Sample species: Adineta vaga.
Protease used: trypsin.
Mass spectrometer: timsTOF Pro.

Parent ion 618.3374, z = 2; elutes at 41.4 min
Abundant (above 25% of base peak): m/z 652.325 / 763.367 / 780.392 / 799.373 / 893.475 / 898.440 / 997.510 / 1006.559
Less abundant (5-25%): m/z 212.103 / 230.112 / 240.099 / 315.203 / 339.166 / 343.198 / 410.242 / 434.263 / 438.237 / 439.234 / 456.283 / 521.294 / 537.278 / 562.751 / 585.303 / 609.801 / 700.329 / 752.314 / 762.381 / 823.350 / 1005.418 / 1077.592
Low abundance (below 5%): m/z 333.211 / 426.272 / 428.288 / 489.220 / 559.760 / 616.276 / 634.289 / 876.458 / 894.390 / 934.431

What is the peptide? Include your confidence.
SAALIQMSTSVK - 99%

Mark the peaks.
212.10  b3-H2O
230.11  b3
315.20  y3-H2O
333.21  y3
343.20  b4
426.27  int(ALIQ)
428.29  a5
434.26  y4
438.24  y8-H2O 2+
456.28  b5
521.29  y5
652.33  y6
762.38  y7-H2O
763.37  y7-NH3
780.39  y7
876.46  y8-NH3
893.48  y8
1006.56  y9
1077.59  y10

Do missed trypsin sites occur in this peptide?
The peptide contains none.

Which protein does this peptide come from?
Large ribosomal subunit protein uL6 (EDS130_LOCUS23636, A0A814TMC2, Adineta ricciae), residues 155 to 166; it is shared, with other genes numbering 6.

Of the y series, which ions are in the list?
y3, y4, y5, y6, y7, y8, y9 and y10.